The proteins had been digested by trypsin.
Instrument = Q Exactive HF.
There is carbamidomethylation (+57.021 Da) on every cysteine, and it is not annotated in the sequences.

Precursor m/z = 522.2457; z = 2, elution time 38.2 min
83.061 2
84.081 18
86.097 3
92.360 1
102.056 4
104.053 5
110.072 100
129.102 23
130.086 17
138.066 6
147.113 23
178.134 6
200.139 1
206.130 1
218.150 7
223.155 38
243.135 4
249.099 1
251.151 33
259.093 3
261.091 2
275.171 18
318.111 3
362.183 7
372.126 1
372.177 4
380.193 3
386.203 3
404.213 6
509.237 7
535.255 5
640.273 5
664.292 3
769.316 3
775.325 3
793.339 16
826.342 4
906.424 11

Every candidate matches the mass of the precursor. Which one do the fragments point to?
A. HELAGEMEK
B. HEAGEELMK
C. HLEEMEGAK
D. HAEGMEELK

Answer: C
b and y ions matched: 4 for A, 2 for B, 14 for C and 2 for D.

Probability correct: 0.99
Annotated peaks:
imm K-NH3: 84.08
imm L/I: 86.10
imm E: 102.06
imm M: 104.05
imm H: 110.07
y1-H2O: 129.10
y1-NH3: 130.09
y1: 147.11
y2-H2O: 200.14
y2: 218.15
a2: 223.16
internal LE: 243.14
b2: 251.15
internal EE: 259.09
internal EM: 261.09
y3: 275.17
internal MEG: 318.11
b3-H2O: 362.18
internal LEE: 372.18
b3: 380.19
y4-H2O: 386.20
y4: 404.21
b4: 509.24
y5: 535.26
b5: 640.27
y6: 664.29
b6: 769.32
y7-H2O: 775.33
y7: 793.34
b7: 826.34
y8: 906.42